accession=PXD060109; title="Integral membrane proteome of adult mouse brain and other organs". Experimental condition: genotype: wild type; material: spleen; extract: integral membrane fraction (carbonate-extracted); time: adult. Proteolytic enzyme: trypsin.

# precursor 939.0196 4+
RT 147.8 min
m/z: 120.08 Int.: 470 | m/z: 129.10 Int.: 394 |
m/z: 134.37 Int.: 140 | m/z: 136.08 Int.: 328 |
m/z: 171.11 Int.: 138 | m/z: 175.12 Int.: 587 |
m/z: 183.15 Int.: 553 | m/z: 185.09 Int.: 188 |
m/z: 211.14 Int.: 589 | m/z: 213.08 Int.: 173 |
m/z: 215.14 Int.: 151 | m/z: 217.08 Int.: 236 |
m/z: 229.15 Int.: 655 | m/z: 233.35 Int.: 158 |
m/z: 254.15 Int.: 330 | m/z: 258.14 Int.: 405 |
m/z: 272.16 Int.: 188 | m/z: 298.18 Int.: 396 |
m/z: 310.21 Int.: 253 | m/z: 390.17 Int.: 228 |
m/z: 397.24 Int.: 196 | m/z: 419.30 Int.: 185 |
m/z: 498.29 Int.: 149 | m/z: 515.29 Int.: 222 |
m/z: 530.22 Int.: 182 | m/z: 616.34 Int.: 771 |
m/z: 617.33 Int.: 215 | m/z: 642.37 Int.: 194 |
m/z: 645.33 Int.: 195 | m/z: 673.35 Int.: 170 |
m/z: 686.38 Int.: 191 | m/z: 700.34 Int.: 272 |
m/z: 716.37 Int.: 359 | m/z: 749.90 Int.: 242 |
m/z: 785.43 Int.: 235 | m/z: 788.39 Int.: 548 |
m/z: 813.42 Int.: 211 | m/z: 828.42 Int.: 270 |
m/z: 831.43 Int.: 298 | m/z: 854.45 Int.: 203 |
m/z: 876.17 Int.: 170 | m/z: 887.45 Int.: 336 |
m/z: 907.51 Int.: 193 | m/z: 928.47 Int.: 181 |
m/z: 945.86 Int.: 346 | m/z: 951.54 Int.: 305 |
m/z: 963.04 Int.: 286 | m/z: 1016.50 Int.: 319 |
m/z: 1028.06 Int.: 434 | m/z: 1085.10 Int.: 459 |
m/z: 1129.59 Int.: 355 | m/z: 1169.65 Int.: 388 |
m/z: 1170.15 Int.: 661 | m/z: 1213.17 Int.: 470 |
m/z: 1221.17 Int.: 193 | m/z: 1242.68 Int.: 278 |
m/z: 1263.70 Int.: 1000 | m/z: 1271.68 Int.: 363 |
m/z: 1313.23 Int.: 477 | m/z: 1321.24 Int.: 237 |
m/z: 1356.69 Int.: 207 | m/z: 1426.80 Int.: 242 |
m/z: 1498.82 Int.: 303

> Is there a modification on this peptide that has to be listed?
Yes. Modification entry: oxidation on M4.

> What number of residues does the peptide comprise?
Residues: 36.

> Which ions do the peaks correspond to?
- 171.11: internal-LG
- 175.12: y1+
- 183.15: internal-PI-CO
- 185.09: internal-SP
- 211.14: internal-PI
- 215.14: internal-TL
- 217.08: internal-DT
- 254.15: b3-H2O+
- 258.14: internal-GIS
- 272.16: b3+
- 298.18: internal-ISP
- 310.21: internal-PIV
- 390.17: internal-LM[Oxidation]E
- 397.24: internal-SPIV
- 498.29: internal-PIVTS
- 515.29: y4+
- 530.22: b5-H2O+
- 616.34: y5+
- 700.34: b7-H2O+
- 749.90: y14++
- 785.43: y15++
- 788.39: y7+
- 813.42: b8-H2O+
- 831.43: b8+
- 887.45: y8+
- 945.86: y27+++
- 1016.50: y9+
- 1028.06: y19++
- 1129.59: y10+
- 1169.65: y22++
- 1170.15: y22++ isotope
- 1213.17: y23++
- 1242.68: y11+
- 1263.70: y24++
- 1313.23: y25++
- 1498.82: y14+

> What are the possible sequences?
GTLM[Oxidation]ELGISPIVTSGLIMQLLAGAKIIEVGDTPKDR [near certain]

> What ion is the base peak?
You are looking at y24++ at m/z 1263.70, which corresponds to the last 24 residues (TSGLIMQLLAGAKIIEVGDTPKDR), charge 2+.

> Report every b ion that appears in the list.
b3 and b8.

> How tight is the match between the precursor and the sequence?
The computed m/z is 939.0190; the error is therefore +0.7 ppm.